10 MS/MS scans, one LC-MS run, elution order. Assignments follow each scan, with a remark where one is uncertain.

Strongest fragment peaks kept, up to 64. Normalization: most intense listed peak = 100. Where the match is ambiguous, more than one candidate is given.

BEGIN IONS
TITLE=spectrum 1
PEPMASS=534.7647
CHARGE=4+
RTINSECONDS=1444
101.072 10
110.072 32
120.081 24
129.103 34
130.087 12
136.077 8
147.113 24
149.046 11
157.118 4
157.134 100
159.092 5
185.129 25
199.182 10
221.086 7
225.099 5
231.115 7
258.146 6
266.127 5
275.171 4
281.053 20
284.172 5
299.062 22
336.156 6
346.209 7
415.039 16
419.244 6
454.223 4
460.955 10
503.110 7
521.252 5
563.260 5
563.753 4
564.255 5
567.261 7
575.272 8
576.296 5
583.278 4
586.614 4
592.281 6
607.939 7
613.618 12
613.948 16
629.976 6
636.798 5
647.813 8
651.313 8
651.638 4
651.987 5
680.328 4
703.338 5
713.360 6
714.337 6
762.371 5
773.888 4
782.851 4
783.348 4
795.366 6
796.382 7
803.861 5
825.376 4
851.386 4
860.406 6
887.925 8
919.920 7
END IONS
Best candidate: ALLNN(+0.98)SHLFHQM(+15.99)HTEAQK [45%] or ALLN(+0.98)NSHLFHQM(+15.99)HTEAQK [45%]
The fragments leave the site open.
Matched peaks, taking the likeliest candidate: a2 at 157.134, y1-H2O at 129.103, H immonium at 110.072, b2 at 185.129, y1 at 147.113, F immonium at 120.081, y15+++ 13C at 613.948, y15+++ at 613.618, y1-NH3 at 130.087, Q immonium at 101.072, y15-CH4SO++ at 887.925, y16+++ at 651.313, y15++ at 919.920, y3 at 346.209, y13-H2O++ at 796.382, y6 at 713.360, y2-NH3 at 258.146, y7 at 860.406, b12-H2O++ at 703.338, y5 at 576.296, int(SH) at 225.099, y9++ at 563.260, int(HQ) at 266.127, y10++ at 636.798, y2 at 275.171

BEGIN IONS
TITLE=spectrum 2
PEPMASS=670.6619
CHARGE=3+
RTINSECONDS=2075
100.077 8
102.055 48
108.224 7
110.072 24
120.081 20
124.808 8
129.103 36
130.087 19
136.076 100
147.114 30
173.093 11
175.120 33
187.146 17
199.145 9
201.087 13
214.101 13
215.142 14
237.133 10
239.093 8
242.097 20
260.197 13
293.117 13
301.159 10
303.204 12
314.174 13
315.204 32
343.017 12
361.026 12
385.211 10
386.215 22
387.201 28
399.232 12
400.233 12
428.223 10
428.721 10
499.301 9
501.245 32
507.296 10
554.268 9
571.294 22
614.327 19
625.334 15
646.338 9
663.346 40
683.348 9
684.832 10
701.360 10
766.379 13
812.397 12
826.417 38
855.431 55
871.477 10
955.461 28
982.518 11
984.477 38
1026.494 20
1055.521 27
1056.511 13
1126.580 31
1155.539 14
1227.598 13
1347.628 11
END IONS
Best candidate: KGNVTYYEAEAT(-18.01)SINPDR [80%] or KGNVTYYEAEATS(-18.01)INPDR [10%]
The fragments leave the site open.
Matched peaks, taking the likeliest candidate: Y immonium at 136.076, y8 at 855.431, E immonium at 102.055, b6 at 663.346, y9 at 984.477, b7 at 826.417, y1 at 175.120, y4 at 501.245, b8 at 955.461, y3 at 387.201, y10 at 1055.521, b9 at 1026.494, y5 at 614.327, b10 at 1155.539, int(YE) at 293.117, y7-H2O at 766.379, int(EA) at 201.087, b15++ at 812.397, b4 at 399.232, int(EA-CO) at 173.093, y12 at 1347.628, y6 at 701.360, y8++ 13C at 428.721, y8++ at 428.223, y6-H2O at 683.348

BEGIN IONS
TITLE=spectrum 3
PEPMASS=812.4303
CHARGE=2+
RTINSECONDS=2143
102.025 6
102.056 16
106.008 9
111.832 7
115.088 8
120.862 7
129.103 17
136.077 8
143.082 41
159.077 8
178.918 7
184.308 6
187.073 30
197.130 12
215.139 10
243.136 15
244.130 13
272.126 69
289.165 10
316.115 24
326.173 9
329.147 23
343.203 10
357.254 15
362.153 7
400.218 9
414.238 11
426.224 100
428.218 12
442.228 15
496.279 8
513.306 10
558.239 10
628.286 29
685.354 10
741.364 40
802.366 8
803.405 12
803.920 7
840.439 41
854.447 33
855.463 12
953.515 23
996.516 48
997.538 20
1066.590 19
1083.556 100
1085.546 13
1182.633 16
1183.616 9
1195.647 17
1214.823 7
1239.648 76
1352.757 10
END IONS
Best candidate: AAEIGVSGVVLSN(+0.98)HGGR [98%]
Formula: C68H114N22O24
Monoisotopic mass: 1622.8376 Da
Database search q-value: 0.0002
Order not shown by the fragments: S12-N13, G15-R17
Matched peaks: y4 at 426.224, y11 at 1083.556, y13 at 1239.648, b3 at 272.126, y10 at 996.516, y8 at 840.439, b2 at 143.082, y7 at 741.364, y6 at 628.286, y12 at 1182.633, E immonium at 102.056, int(EI) at 243.136, b5 at 442.228, a3 at 244.130, a5 at 414.238, b8 at 685.354, y14 at 1352.757, int(EI-CO) at 215.139, y3 at 289.165, a2 at 115.088, parent-NH3++ at 803.920

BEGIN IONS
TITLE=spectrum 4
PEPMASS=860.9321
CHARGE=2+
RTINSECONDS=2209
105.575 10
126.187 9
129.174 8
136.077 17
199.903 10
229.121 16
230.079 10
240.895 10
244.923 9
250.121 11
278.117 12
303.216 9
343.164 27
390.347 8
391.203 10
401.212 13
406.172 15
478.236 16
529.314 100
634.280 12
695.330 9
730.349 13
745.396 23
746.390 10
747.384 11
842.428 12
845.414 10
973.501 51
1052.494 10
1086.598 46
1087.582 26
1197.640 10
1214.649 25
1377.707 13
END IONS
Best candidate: LDNYQLLDTDPERK as its M+1 isotope [99%]
Formula: C74H118N20O27
Monoisotopic mass: 1718.8475 Da
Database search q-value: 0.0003
Order not shown by the fragments: L1-D2, L7-D8, T9-D10, P11-E12, R13-K14
Matched peaks: y4 at 529.314, y8 at 973.501, y9 at 1086.598, b3 at 343.164, y10 at 1214.649, y6 at 745.396, Y immonium at 136.077, b2 at 229.121, y11 at 1377.707, b6-NH3 at 730.349, b5 at 634.280, int(NY) at 278.117, int(NY-CO) at 250.121, b6 at 747.384, y12++ at 746.390, y10-NH3 at 1197.640, int(DN) at 230.079, y2 at 303.216

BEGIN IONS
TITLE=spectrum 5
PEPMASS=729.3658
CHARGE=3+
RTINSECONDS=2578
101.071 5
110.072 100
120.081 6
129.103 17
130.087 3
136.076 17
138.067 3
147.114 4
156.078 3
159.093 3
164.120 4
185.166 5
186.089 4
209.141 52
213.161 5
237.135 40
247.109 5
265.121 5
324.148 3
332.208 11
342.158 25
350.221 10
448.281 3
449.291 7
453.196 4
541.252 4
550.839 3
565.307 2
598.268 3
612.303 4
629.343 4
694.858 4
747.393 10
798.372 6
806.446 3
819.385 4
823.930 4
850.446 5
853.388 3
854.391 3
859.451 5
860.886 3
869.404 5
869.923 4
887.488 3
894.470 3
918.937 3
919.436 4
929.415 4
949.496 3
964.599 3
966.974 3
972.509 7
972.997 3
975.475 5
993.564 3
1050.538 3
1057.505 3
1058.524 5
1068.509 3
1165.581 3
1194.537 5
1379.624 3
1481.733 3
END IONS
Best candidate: HVIVTTGVGQHQMWAAQHW [99%]
Formula: C99H144N30O25S
Monoisotopic mass: 2185.0640 Da
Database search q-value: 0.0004
Order not shown by the fragments: H1-V2, T5-V8, G9-Q10, W14-A15, A16-Q17, H18-W19
Matched peaks: H immonium at 110.072, a2 at 209.141, b2 at 237.135, y2 at 342.158, b3-H2O at 332.208, b3 at 350.221, b4 at 449.291, y6 at 798.372, int(VI-CO) at 185.166, int(VI) at 213.161, y17++ at 975.475, y15++ at 869.404, y9 at 1194.537, Q immonium at 101.071, y3-NH3 at 453.196, y4 at 541.252, y7 at 929.415, b13++ at 694.858, b12++ at 629.343, y16++ 13C at 919.436, int(GQ) at 186.089, y11 at 1379.624, y15-NH3++ at 860.886, y2-H2O at 324.148, y17-NH3++ at 966.974, W immonium at 159.093, y16++ at 918.937, b11++ at 565.307

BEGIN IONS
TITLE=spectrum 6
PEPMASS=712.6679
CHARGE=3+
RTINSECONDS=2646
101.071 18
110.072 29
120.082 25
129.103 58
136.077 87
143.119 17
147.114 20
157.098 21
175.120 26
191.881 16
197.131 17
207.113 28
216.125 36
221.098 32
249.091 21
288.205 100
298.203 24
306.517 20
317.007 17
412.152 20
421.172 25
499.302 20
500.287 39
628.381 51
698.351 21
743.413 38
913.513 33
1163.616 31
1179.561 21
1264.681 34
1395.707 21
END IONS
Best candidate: M(+15.99)TYEQAMTSYGIDKPDLR as its M+1 isotope [99%]
Formula: C91H143N23O32S2
Monoisotopic mass: 2133.9711 Da
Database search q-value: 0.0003
Order not shown by the fragments: M1-T2, E4-A6, M7-T8, S9-Y10, G11-I12, P15-D16
Matched peaks: y2 at 288.205, Y immonium at 136.077, y5 at 628.381, y4 at 500.287, y6 at 743.413, y8 at 913.513, a2 at 221.098, y10 at 1163.616, y1 at 175.120, int(YEQ) at 421.172, y12++ at 698.351, y12 at 1395.707, b2 at 249.091, b3 at 412.152, Q immonium at 101.071

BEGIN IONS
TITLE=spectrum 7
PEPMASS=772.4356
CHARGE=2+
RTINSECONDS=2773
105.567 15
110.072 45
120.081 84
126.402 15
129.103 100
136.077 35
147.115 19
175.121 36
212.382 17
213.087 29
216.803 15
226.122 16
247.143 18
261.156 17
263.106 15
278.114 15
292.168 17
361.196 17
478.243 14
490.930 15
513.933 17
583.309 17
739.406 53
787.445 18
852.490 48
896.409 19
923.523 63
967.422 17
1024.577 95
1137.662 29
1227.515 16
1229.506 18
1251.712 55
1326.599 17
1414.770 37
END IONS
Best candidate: KYNLTAIGAHIWR as its M+1 isotope [99%]
Formula: C72H111N21O17
Monoisotopic mass: 1541.8467 Da
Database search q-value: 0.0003
Order not shown by the fragments: G8-W12
Matched peaks: y9 at 1024.577, y8 at 923.523, y11 at 1251.712, y6 at 739.406, y7 at 852.490, H immonium at 110.072, y12 at 1414.770, y1 at 175.121, Y immonium at 136.077, y10 at 1137.662, b7-NH3 at 787.445, b2 at 292.168, int(YN) at 278.114

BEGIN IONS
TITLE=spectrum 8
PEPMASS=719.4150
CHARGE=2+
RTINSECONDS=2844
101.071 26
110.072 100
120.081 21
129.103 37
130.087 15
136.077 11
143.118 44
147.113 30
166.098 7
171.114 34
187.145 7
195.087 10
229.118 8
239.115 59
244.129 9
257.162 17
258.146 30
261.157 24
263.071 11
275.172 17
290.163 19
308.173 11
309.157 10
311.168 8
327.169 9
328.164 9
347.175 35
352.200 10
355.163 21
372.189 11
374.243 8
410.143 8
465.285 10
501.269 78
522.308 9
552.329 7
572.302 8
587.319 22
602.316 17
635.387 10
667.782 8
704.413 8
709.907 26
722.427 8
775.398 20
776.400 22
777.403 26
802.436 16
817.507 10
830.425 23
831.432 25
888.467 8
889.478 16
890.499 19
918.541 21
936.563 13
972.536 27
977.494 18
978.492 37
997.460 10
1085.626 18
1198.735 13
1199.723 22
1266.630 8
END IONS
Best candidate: HTLLGLSLTPEQK as its M+1 isotope [99%]
Formula: C64H109N17O20
Monoisotopic mass: 1435.8035 Da
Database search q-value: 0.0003
Order not shown by the fragments: H1-T2, P10-E11
Matched peaks: H immonium at 110.072, y4 at 501.269, b2 at 239.115, int(LG-CO) at 143.118, y1-H2O at 129.103, int(LG) at 171.114, y2-NH3 at 258.146, y1 at 147.113, y9 at 972.536, parent-H2O++ at 709.907, Q immonium at 101.071, int(PEQ) at 355.163, b9-H2O at 918.541, y10 at 1085.626, y2 at 275.172, y5 at 602.316, y2-H2O at 257.162, y7 at 802.436, y1-NH3 at 130.087, b9 at 936.563, b4 at 465.285, b3 at 352.200, b6 at 635.387, b8-H2O at 817.507, b5 at 522.308, b7-H2O at 704.413, b7 at 722.427

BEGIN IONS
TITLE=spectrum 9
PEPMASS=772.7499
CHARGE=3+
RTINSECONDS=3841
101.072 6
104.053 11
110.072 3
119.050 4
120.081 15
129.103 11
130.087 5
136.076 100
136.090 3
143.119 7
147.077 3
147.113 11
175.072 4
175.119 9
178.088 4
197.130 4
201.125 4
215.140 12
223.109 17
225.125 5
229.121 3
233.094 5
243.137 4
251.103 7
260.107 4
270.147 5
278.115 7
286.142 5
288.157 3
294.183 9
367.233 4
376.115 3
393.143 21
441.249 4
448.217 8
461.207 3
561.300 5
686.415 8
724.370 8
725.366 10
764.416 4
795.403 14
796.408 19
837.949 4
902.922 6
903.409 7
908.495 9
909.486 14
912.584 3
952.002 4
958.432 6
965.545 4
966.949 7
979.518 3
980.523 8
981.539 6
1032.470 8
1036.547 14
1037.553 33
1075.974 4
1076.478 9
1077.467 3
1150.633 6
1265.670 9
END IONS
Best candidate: ELGIDLM(+15.99)NSGLDINKPSELLK as its M+1 isotope [85%]
Formula: C100H171N25O35S
Monoisotopic mass: 2314.2090 Da
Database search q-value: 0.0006
Order not shown by the fragments: E1-L2, G3-I4, D5-L6, N8-K15, P16-L20
Matched peaks: a2 at 215.140, M immonium at 104.053, y1 at 147.113, y1-H2O at 129.103, y6 at 686.415, b2-H2O at 225.125, y1-NH3 at 130.087, y15++ at 837.949, y17++ at 952.002, y14++ at 764.416, b2 at 243.137

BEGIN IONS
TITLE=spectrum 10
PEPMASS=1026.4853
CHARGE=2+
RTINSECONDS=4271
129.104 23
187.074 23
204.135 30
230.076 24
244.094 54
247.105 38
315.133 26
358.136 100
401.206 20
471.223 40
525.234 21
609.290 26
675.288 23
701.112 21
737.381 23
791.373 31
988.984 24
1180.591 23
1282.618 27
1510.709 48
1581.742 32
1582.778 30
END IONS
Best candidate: (+43.01)-ADQLANDTENSIKEFEGK [20%] or (+43.01)-ADQLANDTENSLKEFEGK [20%]
These differ only by I and L, which have the same mass.
Matched peaks, taking the likeliest candidate: b3 at 358.136, int(DQ) at 244.094, y13 at 1510.709, b4 at 471.223, y14 at 1581.742, y14++ at 791.373, y2 at 204.135, y5 at 609.290, b2 at 230.076, y6 at 737.381, y1-H2O at 129.104, int(EG) at 187.074, y10 at 1180.591, b5-NH3 at 525.234

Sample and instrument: Organism(s): Saccharomyces cerevisiae. Conditions of this sample: material: mitochondria; genotype: wild type; method: Orbitrap Exploris 480, DDA positive mode. Digestion enzyme: trypsin. The peptide ions were fragmented by HCD.